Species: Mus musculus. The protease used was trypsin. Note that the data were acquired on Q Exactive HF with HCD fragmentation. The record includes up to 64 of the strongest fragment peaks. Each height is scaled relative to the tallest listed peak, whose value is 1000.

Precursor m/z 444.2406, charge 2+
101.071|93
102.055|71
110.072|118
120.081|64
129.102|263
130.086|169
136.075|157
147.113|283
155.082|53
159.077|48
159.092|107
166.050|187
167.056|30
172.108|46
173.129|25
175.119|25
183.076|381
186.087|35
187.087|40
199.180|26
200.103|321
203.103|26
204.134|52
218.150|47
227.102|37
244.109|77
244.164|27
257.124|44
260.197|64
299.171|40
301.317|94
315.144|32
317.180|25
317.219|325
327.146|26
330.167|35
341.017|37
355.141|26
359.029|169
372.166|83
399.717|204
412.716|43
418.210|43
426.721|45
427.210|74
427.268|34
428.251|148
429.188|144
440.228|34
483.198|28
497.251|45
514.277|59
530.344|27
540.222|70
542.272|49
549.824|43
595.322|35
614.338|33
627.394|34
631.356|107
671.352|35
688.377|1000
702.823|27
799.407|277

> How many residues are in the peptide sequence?
Peptide length = 8 residues.

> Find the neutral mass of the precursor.
(m/z − 1.00728) × 2 = 886.467 Da.

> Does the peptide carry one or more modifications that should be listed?
No, none to report.

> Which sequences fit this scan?
1. AQGWQGLK, confident, 99%

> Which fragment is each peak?
688.38: y6, 183.08: b2-NH3, 317.22: y3, 200.10: b2, 147.11: y1, 799.41: y7-NH3, 129.10: y1-H2O, 130.09: y1-NH3, 428.25: y4-NH3, 429.19: internal GWQG, 159.09: immonium W, 631.36: y5, 101.07: immonium Q, 372.17: internal QGW, 244.11: internal GW, 260.20: y2, 172.11: a2, 257.12: b3, 299.17: internal QGL, 671.35: y6-NH3, 186.09: internal QG, 427.27: y4-H2O, 315.14: internal WQ

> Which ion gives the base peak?
Identity of m/z 688.377: y6 - the last 6 residues (GWQGLK), charge 1+.

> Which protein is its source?
Peptidyl-prolyl cis-trans isomerase D (Ppid, Q9CR16), residues 314 to 321.

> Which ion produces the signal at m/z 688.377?
That peak, m/z 688.377, is y6: the last 6 residues (GWQGLK), charge 1+.